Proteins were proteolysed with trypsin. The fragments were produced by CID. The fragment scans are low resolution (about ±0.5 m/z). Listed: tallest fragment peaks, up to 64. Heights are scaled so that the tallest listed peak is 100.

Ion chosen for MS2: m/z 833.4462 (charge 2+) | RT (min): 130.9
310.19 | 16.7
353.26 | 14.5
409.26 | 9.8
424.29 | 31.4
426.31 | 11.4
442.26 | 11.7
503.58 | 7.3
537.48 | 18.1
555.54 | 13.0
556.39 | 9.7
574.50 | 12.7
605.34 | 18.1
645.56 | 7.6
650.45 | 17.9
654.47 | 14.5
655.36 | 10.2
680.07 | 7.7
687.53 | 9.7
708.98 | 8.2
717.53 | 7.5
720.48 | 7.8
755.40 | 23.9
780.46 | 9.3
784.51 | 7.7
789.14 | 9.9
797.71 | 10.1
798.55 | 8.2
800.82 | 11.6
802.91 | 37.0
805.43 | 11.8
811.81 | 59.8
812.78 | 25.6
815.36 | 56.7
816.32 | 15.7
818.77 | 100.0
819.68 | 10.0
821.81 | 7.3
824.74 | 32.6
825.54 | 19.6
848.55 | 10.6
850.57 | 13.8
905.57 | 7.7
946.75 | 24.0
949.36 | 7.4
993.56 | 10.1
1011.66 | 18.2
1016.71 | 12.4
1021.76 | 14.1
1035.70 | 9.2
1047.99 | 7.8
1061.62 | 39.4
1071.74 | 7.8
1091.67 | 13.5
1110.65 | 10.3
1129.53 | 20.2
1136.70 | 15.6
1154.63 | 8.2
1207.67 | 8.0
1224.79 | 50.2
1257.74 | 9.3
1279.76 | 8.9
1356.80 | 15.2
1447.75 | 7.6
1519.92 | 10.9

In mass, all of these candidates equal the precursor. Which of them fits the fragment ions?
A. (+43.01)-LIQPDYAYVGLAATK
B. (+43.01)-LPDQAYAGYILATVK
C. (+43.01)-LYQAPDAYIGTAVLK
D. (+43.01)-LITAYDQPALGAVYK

D. Matched b and y ions: 3 for A, 2 for B, 3 for C and 18 for D.

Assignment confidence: 0.85
Matched peaks: 310.19 is y2, 353.26 is b3-18, 409.26 is y3, 424.29 is b4-18, 442.26 is b4, 537.48 is y5, 605.34 is b5, 650.45 is y6, 720.48 is b6, 755.40 is y14(2+), 818.77 is y8, 819.68 is y8 iso1, 824.74 is precursor-18(2+), 848.55 is b7, 946.75 is y9, 1016.71 is b9, 1061.62 is y10, 1129.53 is b10, 1207.67 is y11-17, 1224.79 is y11, 1257.74 is b12, 1356.80 is b13, 1519.92 is b14